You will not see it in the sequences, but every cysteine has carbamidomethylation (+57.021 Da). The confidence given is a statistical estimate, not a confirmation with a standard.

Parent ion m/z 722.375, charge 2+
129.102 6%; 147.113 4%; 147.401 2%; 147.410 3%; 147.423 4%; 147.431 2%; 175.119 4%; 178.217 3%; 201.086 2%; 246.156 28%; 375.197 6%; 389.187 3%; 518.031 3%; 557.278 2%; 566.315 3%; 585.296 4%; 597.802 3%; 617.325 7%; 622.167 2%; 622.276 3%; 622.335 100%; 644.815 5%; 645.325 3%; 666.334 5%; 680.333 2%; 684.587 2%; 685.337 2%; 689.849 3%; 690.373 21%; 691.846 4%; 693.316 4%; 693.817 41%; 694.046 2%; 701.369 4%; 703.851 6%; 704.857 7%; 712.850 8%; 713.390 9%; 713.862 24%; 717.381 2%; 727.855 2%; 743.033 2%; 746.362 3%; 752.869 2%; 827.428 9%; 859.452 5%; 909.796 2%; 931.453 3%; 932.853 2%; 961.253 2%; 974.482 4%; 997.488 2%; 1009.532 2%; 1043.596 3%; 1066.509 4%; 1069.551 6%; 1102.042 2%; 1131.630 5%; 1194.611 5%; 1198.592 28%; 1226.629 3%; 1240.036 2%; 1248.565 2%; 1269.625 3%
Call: AELRDLELEEAR
Chance of being right: 0.99
Modified residues: none; Chemical formula: C60H102N18O23; Calculated mass: 1442.7365 Da; Bond coverage: 8 of 11; Stretches of unproven order: A1-E2, L3-R4, L8-E9
Annotated peaks: 175.119 [y1], 201.086 [b2], 246.156 [y2], 375.197 [y3], 557.278 [y9-NH3++], 585.296 [b5], 617.325 [y5], 622.335 [y10++], 713.862 [parent-NH3++], 746.362 [y6], 827.428 [b7], 859.452 [y7], 974.482 [y8], 1069.551 [b9], 1198.592 [b10], 1226.629 [y10-NH3], 1269.625 [b11]

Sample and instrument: The sample: run type: standard. Note that fragmentation was by HCD. Origin: chemical peptide synthesis.